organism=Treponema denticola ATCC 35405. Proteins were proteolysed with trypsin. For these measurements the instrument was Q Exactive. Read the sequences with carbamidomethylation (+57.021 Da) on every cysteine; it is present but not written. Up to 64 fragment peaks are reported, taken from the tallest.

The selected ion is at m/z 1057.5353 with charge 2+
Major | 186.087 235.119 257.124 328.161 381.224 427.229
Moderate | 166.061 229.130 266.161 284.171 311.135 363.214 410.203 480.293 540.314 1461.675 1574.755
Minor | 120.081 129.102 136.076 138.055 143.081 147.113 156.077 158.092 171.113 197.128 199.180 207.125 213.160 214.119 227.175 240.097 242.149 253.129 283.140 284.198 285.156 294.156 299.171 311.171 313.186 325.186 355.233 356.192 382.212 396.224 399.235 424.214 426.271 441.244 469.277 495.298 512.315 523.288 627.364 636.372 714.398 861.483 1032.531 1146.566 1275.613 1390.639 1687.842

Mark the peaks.
147.113 [y1 +K] | 284.171 [y2 +H] | 381.224 [y3 +P] | 480.293 [y4 +V] | 627.364 [y5 +F] | 714.398 [y6 +S] | 1032.531 [y9 +GNF] | 1146.566 [y10 +N] | 1275.613 [y11 +E] | 1390.639 [y12 +D] | 1461.675 [y13 +A] | 1574.755 [y14 +L] | 1687.842 [y15 +I] | 186.087 [b2 +NA] | 257.124 [b3 +A] | 328.161 [b4 +A] | 427.229 [b5 +V] | 540.314 [b6 +I] | 129.102 [y1-H2O] | 266.161 [y2-H2O] | 363.214 [y3-H2O] | 240.097 [b3-NH3] | 311.135 [b4-NH3] | 410.203 [b5-NH3] | 523.288 [b6-NH3] | 636.372 [b7-NH3] | 158.092 [a2] | 229.130 [a3] | 399.235 [a5] | 512.315 [a6] | 143.081 [int. AA] | 171.113 [int. AV] | 197.128 [int. VP] | 199.180 [int. IL-CO] | 207.125 [int. PH-CO] | 213.160 [int. VI] | 214.119 [int. AAA] | 227.175 [int. IL] | 235.119 [int. PH] | 242.149 [int. AAV] | 284.198 [int. AVI] | 313.186 [int. AAAV] | 355.233 [int. AAVI] | 120.081 [imm(F)]

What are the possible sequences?
NAAAVILADENGNFSFVPHK
Est. probability: 0.99
Not ruled out: none close

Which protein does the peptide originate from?
DUF4198 domain-containing protein (TDE_2058, Q73L08), residues 217 to 236.